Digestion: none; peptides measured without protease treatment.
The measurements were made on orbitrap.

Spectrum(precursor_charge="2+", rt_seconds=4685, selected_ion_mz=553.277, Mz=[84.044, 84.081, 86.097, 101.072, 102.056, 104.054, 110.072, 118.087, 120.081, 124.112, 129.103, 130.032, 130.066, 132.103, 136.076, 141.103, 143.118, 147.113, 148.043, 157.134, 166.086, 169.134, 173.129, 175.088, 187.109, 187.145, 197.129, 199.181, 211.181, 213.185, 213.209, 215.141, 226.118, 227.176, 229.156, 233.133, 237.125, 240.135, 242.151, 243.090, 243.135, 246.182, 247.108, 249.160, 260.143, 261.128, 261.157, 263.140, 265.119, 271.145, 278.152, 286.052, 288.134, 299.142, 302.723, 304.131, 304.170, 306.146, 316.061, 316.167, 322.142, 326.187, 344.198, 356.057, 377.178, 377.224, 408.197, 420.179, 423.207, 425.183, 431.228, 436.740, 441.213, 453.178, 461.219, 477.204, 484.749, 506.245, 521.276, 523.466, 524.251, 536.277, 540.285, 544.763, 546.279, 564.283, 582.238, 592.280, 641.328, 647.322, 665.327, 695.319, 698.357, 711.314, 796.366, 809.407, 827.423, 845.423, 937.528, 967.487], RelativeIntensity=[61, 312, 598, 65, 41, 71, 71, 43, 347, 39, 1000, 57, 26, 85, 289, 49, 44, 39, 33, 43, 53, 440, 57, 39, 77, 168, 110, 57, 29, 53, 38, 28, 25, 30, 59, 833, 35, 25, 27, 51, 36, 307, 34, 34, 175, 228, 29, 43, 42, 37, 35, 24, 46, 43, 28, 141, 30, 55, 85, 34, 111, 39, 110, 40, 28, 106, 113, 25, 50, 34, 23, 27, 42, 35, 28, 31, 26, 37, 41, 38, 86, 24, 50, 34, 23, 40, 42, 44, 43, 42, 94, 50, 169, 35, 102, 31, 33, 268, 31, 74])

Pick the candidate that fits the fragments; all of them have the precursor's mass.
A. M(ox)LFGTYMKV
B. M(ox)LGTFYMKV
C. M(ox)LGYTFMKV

A

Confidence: 0.99
Fragment matches:
- 233.13: a(2)
- 86.10: immonium L/I
- 120.08: immonium F
- 84.08: immonium K-NH3
- 246.18: y(2)
- 136.08: immonium Y
- 845.42: y(7)
- 261.13: b(2)
- 698.36: y(6)
- 304.13: internal GTY-H2O
- 408.20: b(3)
- 322.14: internal GTY
- 197.13: b(2)-CH4SO
- 344.20: b(3)-CH4SO
- 377.22: y(3)
- 665.33: b(6)-CH4SO
- 104.05: immonium M
- 229.16: y(2)-NH3
- 306.15: internal FGT
- 540.29: y(4)
- 423.21: internal YMK
- 288.13: internal FGT-H2O
- 641.33: y(5)
- 118.09: y(1)
- 521.28: prec-CH4SO(2+)
- 453.18: internal GTYM
- 711.31: b(6)-H2O
- 544.76: prec-NH3(2+)
- 827.42: y(7)-H2O